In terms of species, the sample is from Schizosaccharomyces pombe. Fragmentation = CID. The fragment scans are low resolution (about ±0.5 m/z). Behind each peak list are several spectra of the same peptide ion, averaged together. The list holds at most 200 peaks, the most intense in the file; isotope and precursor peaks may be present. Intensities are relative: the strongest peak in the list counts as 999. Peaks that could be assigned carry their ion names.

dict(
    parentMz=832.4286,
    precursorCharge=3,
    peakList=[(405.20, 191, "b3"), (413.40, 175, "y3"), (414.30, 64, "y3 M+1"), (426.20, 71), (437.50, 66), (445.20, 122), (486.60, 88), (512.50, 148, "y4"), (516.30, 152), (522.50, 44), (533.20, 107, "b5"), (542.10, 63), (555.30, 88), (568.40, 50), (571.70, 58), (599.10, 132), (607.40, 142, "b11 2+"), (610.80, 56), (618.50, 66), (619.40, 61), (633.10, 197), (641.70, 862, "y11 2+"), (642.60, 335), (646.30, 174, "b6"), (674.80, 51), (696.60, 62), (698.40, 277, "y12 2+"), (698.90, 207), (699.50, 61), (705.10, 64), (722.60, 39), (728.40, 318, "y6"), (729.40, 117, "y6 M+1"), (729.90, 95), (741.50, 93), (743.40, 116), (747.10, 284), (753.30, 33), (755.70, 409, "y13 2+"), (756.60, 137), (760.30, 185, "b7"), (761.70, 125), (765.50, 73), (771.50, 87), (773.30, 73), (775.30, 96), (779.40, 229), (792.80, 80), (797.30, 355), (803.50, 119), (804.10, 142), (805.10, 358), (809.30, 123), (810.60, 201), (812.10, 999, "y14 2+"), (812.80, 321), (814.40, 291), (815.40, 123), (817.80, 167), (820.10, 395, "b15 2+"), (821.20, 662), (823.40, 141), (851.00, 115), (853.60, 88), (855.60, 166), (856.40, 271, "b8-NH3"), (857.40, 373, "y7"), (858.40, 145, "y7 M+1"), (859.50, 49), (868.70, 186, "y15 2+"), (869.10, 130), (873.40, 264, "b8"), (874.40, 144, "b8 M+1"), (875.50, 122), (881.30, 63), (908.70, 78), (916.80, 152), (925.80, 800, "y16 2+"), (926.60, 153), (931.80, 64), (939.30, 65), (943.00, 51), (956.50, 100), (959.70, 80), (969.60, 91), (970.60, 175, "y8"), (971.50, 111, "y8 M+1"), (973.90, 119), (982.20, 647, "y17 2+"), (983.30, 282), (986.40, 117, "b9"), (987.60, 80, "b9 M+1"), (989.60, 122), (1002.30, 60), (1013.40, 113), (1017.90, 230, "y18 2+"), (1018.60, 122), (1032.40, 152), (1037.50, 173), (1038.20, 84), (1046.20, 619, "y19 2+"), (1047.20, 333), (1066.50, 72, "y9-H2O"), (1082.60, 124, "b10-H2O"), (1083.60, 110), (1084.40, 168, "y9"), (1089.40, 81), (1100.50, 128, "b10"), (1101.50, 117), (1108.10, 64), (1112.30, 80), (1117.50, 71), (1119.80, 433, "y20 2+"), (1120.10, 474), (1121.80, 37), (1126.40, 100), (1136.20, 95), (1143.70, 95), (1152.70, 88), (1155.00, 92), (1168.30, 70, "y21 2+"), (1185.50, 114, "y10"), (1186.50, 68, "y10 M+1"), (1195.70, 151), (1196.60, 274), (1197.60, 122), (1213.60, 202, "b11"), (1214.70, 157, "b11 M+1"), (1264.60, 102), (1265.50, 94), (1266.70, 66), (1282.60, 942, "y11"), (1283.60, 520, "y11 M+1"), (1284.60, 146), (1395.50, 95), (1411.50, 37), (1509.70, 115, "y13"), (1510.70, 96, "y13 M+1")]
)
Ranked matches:
1. C[+57.0215]PFGAINIINLPTNLESEVTHR (99%)
Mods: carbamidomethylation on C1
Formula: C109H175N31O34S
Monoisotopic mass: 2494.2638 Da
Backbone bonds with an ion: 18 of 21
From protein: Translation initiation factor rli1 (rli1, O60102)
Taxon: Schizosaccharomyces pombe